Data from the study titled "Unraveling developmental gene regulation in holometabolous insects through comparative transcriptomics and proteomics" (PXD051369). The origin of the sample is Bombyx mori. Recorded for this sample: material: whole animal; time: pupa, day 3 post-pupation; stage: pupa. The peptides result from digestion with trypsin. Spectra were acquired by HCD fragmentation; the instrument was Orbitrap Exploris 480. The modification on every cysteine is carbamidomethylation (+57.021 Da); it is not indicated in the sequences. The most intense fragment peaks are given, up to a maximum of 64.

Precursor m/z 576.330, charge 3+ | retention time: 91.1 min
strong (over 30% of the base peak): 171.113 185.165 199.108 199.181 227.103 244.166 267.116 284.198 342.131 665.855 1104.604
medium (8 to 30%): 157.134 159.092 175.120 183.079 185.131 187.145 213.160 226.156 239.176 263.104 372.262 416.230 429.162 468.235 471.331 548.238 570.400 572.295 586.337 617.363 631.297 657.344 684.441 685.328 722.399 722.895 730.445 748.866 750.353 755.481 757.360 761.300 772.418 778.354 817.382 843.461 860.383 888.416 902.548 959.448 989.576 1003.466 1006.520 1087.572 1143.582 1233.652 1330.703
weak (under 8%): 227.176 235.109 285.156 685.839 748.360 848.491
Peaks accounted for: 244.17: y2 +PK, 372.26: y3 +K, 471.33: y4 +V, 570.40: y5 +V, 684.44: y6 +N, 755.48: y7 +A, 902.55: y8 +F, 989.58: y9 +S, 1104.60: y10 +D, 1233.65: y11 +E, 1330.70: y12 +P, 665.86: y12(2+), 722.40: y13(2+) +L, 171.11: b2 +VA, 284.20: b3 +L, 226.16: y2-18, 1087.57: y10-17, 657.34: y12-17(2+), 157.13: internal AL-28, 185.13: internal AL, 199.11: internal PE-28, 199.18: internal LL-28, 227.10: internal PE, 227.18: internal LL, 235.11: internal SF, 285.16: internal ANV, 342.13: internal PED, 429.16: internal PEDS, 722.90: y13(2+) isotope
Call: VALLPEDSFANVVKPK
Probability correct: 99%
Lower-ranked matches: -
PTMs: none | Chemical formula: C80H131N19O23 | Share of listed intensity explained: 58% | Bonds covered: 13 of 15 | Measured neutral mass: 1725.968 Da | Order not fixed by the main ion series: V1-A2, P15-K16